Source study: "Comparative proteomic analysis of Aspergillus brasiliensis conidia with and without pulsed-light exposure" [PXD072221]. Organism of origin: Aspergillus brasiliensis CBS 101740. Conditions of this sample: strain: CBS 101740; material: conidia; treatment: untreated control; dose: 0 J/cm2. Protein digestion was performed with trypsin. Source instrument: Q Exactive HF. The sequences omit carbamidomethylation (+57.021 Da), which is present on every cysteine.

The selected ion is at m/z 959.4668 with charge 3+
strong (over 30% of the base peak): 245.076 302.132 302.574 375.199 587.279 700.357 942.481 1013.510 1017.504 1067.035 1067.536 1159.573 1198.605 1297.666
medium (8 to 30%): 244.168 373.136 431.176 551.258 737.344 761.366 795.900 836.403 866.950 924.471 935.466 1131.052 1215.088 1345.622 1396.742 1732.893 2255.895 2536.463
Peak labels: y3 375.199, y5 587.279, y6 700.357, y8 942.481, y9 1013.510, y11 1198.605, y12 1297.666, y13 1396.742, y15^2 795.900, y17 1732.893, y17^2 866.950, y18^2 924.471, y19^2 1017.504, y20^2 1067.035, y21^2 1131.052, y22^2 1159.573, y25^2 1345.622, b3 302.132, b4 431.176, y23-NH3^2 1215.088, DE internal 245.076, DEQ internal 373.136, y20^2 M+1 1067.536
Candidates, best first:
1. SVDEQGQVWDAAGHVVGQAELLPDAER (confidence 99%)
PTMs: none; Chemical formula: C123H190N36O44; Error: +1.7 ppm; Intensity explained: 85%; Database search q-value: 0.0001; Taxon: Aspergillus brasiliensis; Measured neutral mass: 2875.379 Da; Order taken from the database: S1-V2, G13-H14, G17-Q18, E20-L21, P23-D24, A25-R27